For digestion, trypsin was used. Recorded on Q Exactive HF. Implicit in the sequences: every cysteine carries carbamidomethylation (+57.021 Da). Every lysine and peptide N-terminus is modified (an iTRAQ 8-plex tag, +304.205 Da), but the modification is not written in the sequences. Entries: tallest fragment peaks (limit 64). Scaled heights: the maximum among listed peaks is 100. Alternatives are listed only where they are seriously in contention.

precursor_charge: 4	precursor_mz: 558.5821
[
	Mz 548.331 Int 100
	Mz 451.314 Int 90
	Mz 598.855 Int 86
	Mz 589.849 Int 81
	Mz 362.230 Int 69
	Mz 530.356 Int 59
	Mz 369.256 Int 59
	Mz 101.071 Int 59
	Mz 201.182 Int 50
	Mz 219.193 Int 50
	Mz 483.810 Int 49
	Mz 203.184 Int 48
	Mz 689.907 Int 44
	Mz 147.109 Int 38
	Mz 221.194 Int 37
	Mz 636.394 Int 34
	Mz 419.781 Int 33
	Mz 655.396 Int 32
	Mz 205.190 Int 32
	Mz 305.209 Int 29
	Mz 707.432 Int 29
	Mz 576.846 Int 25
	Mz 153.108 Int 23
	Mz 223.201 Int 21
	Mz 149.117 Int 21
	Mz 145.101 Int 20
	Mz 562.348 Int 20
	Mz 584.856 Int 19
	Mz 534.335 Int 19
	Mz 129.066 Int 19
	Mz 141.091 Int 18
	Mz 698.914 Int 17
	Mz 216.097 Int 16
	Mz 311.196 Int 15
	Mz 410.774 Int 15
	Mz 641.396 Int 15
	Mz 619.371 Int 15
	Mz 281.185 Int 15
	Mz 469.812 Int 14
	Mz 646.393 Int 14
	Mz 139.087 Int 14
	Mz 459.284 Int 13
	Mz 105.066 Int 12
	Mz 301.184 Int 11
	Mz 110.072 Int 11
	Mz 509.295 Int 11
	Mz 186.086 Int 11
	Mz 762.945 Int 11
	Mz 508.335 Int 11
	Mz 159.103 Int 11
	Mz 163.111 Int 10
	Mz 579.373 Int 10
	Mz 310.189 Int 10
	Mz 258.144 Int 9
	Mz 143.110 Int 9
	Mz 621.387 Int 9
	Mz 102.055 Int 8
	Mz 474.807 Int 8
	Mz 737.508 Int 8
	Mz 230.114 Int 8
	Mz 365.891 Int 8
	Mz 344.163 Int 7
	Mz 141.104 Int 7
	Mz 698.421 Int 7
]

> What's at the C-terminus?
It is lysine (K).

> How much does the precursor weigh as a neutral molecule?
That works out to 2230.299 Da: (m/z − 1.00728) × 4.

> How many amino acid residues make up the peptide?
It contains 12 residues.

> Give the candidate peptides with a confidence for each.
KTQETLSQAGQK - 99%

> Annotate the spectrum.
* 451.314 = y1
* 579.373 = y2
* 636.394 = y3
* 707.432 = y4
* 737.508 = b1
* 369.256 = b1++
* 419.781 = b2++
* 483.810 = b3++
* 548.331 = b4++
* 598.855 = b5++
* 655.396 = b6++
* 698.914 = b7++
* 762.945 = b8++
* 562.348 = y2-NH3
* 619.371 = y3-NH3
* 310.189 = y3-NH3++
* 509.295 = y7-H2O++
* 410.774 = b2-H2O++
* 474.807 = b3-H2O++
* 589.849 = b5-H2O++
* 646.393 = b6-H2O++
* 689.907 = b7-H2O++
* 129.066 = int(AG)
* 186.086 = int(GQ)
* 216.097 = int(SQ)
* 230.114 = int(TQ)
* 101.071 = Q immonium
* 102.055 = E immonium
* 305.209 = intact tag

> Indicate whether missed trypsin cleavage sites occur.
1 missed, following K1.

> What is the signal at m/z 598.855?
That peak, m/z 598.855, is b5++: the first 5 residues (KTQET), charge 2+.

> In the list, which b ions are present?
b1, b2, b3, b4, b5, b6, b7 and b8.

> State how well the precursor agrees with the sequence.
By calculation the m/z is 558.5835, which means an error of -2.5 ppm.